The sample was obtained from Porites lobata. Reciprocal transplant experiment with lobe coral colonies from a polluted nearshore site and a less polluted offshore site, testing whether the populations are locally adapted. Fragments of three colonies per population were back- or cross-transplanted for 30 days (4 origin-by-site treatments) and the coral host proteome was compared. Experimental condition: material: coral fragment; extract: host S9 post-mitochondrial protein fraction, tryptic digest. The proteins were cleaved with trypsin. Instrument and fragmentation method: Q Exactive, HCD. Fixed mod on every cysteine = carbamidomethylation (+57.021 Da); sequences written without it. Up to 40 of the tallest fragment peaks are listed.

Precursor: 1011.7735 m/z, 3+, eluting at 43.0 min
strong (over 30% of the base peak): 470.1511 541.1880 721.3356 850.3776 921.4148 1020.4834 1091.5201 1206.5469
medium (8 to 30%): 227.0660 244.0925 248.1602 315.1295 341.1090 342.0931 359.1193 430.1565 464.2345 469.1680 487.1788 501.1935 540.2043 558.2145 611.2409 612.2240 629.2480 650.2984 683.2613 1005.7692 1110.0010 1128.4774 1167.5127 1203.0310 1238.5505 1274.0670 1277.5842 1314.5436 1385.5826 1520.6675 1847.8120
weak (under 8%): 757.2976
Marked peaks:
| m/z | ion |
|---|---|
| 248.1602 | y2 +TK |
| 464.2345 | y4 +SE |
| 650.2984 | y6 +GE |
| 721.3356 | y7 +A |
| 850.3776 | y8 +E |
| 921.4148 | y9 +A |
| 1020.4834 | y10 +V |
| 1091.5201 | y11 +A |
| 1206.5469 | y12 +D |
| 1277.5842 | y13 +A |
| 1520.6675 | y15 +NE |
| 1847.8120 | y18 +PTE |
| 1110.0010 | y21++ +ENK |
| 1167.5127 | y22++ +D |
| 1203.0310 | y23++ +A |
| 1238.5505 | y24++ +A |
| 1274.0670 | y25++ +A |
| 244.0925 | b2 +QD |
| 359.1193 | b3 +D |
| 487.1788 | b4 +Q |
| 558.2145 | b5 +A |
| 629.2480 | b6 +A |
| 227.0660 | b2-NH3 |
| 341.1090 | b3-H2O |
| 342.0931 | b3-NH3 |
| 469.1680 | b4-H2O |
| 470.1511 | b4-NH3 |
| 540.2043 | b5-H2O |
| 541.1880 | b5-NH3 |
| 611.2409 | b6-H2O |
| 612.2240 | b6-NH3 |
| 683.2613 | b7-NH3 |
| 1005.7692 | parent-H2O+++ |
| 315.1295 | int DQA |
| 430.1565 | int DDQA |
Rank 1: QDDQAAADENKPTENEADAVAEAGESETK
Assignment confidence: confident, 99%
Modifications: none; Calculated monoisotopic mass: 3032.2967 Da; Mass error: +0.7 ppm; Explained intensity: 94%; Bonds covered: 19 of 28; Protein's organism: Porites lobata